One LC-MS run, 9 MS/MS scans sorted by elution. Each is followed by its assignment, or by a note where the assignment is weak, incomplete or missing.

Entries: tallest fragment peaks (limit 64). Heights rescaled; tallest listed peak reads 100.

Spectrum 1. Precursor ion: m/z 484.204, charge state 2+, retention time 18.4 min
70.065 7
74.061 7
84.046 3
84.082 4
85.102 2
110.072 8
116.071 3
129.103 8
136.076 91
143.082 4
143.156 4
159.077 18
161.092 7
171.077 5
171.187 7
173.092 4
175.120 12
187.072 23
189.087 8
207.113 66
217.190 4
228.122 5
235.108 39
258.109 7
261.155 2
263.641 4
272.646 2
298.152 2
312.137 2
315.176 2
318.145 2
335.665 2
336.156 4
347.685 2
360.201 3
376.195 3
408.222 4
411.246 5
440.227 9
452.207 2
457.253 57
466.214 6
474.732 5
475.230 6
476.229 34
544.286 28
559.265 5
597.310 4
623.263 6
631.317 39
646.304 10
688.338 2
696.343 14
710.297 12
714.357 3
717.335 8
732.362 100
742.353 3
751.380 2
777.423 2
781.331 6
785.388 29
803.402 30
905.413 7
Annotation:
  476.229 y4
  187.072 b2
  159.077 a2
  710.297 y6
  175.120 y1
  717.335 y7-CH4SO
  74.061 immonium T
  258.109 b3
  70.065 immonium P
  781.331 y7
  623.263 y5
  559.265 y5-CH4SO
  452.207 parent-CH4SO(2+)
  312.137 y5(2+)
Rank 1: DAASM(ox)PCTR (moderate)
Observed mass: 966.393 Da
Likely also present: YATSSPGQR (2+, m/z 483.74): b2 235.108, b3 336.156, y3 360.201, y4 457.253, y5 544.286, y6 631.317, y7 732.362, y8 803.402

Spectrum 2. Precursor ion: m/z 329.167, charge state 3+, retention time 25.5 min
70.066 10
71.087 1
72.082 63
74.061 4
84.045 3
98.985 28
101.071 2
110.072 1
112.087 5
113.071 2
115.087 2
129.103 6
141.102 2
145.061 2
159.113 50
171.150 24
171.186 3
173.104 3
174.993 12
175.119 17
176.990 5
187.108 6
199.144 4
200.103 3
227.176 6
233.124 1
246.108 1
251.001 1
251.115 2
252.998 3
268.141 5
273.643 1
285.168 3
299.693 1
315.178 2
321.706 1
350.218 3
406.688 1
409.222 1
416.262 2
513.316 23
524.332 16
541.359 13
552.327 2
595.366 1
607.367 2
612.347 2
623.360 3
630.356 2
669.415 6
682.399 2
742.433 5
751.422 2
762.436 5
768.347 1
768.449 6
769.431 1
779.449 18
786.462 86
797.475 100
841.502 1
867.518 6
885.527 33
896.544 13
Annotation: -
Rank 1: no confident match
Observed mass: 984.479 Da
Several fragments fit a peptide of similar m/z: SVQRPGLAR (3+, m/z 328.53): y1 175.119, b2 187.108, y4 416.262, y5 513.316, y6 669.415, y7 797.475, y8 896.544

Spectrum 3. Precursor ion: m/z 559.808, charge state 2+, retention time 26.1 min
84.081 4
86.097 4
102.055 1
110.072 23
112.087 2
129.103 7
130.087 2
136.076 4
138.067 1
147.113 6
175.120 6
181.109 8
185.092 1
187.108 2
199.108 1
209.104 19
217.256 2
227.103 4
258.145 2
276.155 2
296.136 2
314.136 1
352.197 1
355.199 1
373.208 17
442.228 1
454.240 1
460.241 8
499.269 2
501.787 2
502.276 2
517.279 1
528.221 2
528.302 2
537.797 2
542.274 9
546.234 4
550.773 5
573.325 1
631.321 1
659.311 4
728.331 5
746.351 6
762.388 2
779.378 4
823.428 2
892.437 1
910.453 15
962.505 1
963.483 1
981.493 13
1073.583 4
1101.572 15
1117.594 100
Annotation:
  175.120 y1
  136.076 immonium Y
  762.388 y7
  112.087 immonium R-NH3
  962.505 y9
Rank 1: RVTPAAANYR (weak)
Observed mass: 1117.601 Da
Likely also present: HASSYISPEK (2+, m/z 559.78): y1 147.113, b2 209.104, y2 276.155, b3 296.136, y3 373.208, y4 460.241, b5 546.234, y5 573.325, b6 659.311, b7 746.351, y8 910.453, y9 981.493

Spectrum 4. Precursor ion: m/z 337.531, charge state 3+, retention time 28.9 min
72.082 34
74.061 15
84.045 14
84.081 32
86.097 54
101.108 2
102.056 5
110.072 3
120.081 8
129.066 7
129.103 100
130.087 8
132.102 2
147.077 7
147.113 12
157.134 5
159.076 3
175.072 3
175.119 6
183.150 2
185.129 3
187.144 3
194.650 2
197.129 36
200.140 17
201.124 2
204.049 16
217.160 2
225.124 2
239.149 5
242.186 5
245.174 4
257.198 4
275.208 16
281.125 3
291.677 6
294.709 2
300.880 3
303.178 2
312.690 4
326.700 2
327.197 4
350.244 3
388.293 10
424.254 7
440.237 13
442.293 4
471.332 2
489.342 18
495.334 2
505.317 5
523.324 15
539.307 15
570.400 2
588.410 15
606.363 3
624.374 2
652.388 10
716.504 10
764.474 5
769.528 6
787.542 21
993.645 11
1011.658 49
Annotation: -
Rank 1: unidentified
Observed mass: 1009.571 Da

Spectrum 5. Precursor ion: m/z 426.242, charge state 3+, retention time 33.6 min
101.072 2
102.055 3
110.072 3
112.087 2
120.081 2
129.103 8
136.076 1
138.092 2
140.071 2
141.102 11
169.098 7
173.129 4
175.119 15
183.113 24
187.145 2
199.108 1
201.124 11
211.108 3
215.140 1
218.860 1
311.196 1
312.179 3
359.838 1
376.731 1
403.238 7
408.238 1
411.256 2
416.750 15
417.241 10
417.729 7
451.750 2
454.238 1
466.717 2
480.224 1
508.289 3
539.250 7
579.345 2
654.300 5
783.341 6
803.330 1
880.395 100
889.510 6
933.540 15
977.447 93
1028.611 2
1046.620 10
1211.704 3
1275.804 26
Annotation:
  933.540 y8
  416.750 y7(2+)
  175.119 y1
  1046.620 y9
  417.729 b8-H2O(2+)
  312.179 y2
  102.055 a1
  110.072 immonium H
  112.087 immonium R-NH3
  1028.611 y9-H2O
  408.238 y3-NH3
Rank 1: ETITPRGPLHR (strong)
Modifications: none
Protein's organism: Homo sapiens
Observed mass: 1275.704 Da

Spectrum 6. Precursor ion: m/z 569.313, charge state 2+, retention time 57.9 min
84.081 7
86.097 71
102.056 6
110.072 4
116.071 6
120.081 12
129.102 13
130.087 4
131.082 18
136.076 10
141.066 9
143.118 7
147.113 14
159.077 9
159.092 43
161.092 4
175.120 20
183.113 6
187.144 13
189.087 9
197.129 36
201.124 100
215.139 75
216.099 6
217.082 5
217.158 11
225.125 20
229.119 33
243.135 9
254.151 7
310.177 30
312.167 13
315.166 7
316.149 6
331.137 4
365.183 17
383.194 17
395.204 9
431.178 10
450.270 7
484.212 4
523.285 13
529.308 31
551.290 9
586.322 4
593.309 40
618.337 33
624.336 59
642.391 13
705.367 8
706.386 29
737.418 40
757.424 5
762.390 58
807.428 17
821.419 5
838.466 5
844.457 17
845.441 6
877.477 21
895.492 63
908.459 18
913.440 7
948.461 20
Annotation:
  215.139 a2
  86.097 immonium L/I
  895.492 y8
  624.336 y5
  737.418 y6
  310.177 y2
  877.477 y8-H2O
  225.125 b2-H2O
  383.194 b4-H2O
  147.113 y1
  129.102 y1-H2O
  523.285 y4
  136.076 immonium Y
  243.135 b2
  84.081 immonium K-NH3
  315.166 int TNV
  102.056 a1
  838.466 y7
  130.087 y1-NH3
Rank 1: ELGTLTNVYK (very strong)
Modifications: none
Protein's organism: Homo sapiens
Observed mass: 1136.611 Da

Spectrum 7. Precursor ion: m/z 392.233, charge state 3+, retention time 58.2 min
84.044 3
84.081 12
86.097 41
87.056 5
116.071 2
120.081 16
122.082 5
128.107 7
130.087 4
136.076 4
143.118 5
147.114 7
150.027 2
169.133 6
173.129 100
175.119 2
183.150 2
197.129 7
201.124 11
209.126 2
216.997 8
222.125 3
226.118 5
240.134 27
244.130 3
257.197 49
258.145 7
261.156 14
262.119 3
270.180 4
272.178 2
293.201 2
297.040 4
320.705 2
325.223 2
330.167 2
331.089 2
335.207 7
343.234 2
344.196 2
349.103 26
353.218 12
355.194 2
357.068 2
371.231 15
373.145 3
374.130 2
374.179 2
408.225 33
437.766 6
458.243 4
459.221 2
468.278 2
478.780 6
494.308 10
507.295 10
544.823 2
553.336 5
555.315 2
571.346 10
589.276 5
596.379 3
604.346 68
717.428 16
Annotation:
  173.129 a2
  604.346 y5
  86.097 immonium L/I
  408.225 y3
  240.134 int EK-H2O
  717.428 y6
  120.081 immonium F
  371.231 int IEK
  261.156 y2
  353.218 int IEK-H2O
  84.081 immonium K-NH3
  201.124 b2
  507.295 y4
  571.346 b5
  147.114 y1
  197.129 int PV
  258.145 int EK
  169.133 int PV-CO
  478.780 y8-H2O(2+)
  553.336 b5-H2O
  87.056 immonium N
  458.243 int PVFN
  130.087 y1-NH3
  244.130 y2-NH3
  84.044 immonium E-H2O
  262.119 int FN
  344.196 int PVF
  330.167 b3
Rank 1: SIEKLPVFNK (very strong)
Modifications: none
Protein's organism: Homo sapiens
Observed mass: 1173.677 Da

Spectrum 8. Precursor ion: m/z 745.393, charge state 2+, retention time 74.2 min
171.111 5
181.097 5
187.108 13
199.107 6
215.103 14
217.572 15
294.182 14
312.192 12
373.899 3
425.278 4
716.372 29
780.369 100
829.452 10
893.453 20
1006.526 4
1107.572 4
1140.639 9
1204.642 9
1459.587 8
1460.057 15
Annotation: -
Rank 1: unknown
Observed mass: 1488.771 Da

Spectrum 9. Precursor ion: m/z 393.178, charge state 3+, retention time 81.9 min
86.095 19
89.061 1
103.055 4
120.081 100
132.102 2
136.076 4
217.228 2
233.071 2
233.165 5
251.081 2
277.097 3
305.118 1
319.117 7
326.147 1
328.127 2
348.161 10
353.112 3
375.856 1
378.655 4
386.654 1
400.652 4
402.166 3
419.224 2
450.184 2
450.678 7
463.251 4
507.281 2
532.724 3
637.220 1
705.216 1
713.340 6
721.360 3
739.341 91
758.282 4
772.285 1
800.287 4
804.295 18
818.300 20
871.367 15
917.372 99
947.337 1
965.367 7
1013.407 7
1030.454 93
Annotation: -
Rank 1: no reliable match
Observed mass: 1176.512 Da

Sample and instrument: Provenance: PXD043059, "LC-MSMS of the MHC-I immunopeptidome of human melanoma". Taxon: Homo sapiens. Sample conditions: extract: MHC class I immunoprecipitated peptides. No protease step here; the peptides were measured undigested. The peptides were measured on orbitrap.